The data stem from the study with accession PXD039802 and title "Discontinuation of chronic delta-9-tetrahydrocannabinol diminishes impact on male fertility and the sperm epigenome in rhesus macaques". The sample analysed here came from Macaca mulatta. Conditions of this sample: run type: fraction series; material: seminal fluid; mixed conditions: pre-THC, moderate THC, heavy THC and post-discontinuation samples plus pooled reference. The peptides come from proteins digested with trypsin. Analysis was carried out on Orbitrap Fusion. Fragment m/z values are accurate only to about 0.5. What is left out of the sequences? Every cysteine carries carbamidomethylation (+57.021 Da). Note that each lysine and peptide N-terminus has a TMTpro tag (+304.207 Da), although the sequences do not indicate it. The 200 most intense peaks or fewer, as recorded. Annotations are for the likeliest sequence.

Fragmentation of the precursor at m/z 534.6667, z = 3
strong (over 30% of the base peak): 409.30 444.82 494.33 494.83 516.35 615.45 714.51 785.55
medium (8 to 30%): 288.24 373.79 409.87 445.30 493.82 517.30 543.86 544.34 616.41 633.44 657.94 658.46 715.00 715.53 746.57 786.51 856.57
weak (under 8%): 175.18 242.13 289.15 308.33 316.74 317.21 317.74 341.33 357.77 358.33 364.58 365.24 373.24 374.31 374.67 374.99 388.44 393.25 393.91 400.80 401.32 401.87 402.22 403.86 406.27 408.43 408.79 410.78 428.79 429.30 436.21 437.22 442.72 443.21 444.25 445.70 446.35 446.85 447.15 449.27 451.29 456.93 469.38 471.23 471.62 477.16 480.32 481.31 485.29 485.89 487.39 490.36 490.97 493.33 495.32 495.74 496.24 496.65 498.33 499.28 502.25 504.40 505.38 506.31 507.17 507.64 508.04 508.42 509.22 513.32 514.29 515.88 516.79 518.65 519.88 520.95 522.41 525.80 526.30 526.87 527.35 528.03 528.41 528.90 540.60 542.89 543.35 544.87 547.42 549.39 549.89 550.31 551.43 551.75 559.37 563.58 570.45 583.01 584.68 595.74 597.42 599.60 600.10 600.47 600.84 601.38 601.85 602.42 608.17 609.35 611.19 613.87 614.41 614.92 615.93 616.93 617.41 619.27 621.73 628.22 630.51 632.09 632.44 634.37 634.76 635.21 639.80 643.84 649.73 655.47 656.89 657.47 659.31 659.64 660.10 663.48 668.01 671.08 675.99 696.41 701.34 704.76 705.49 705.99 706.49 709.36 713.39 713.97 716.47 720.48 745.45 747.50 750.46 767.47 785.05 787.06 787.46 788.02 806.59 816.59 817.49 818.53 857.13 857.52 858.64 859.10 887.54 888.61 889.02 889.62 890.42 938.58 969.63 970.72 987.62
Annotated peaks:
* 175.18 = y1
* 288.24 = y2
* 373.79 = b4^2
* 393.25 = y7^2
* 401.32 = y3
* 409.30 = b5^2
* 428.79 = y8^2
* 444.82 = b6^2
* 494.33 = b7^2
* 505.38 = b2
* 516.35 = y4
* 543.86 = b8^2
* 601.38 = b9^2
* 615.45 = y5
* 633.44 = b3
* 634.37 = b3+i
* 657.94 = b10^2
* 714.51 = y6 or b11^2
* 746.57 = b4
* 747.50 = b4+i
* 785.55 = y7
* 786.51 = y7+i
* 817.49 = b5
* 818.53 = b5+i
* 856.57 = y8
* 888.61 = b6
Peptide: TVQIAAVVDIIR
How sure: near certain
Modified residues: only the fixed ones; Molecular formula: C66[13C]7H129N17[15N]2O20; Monoisotopic mass: 1600.9837 Da; Matched intensity: 65%; Backbone bonds with an ion: 10 of 11; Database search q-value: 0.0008; Measured neutral mass: 1600.978 Da; Order taken from the database: T1-V2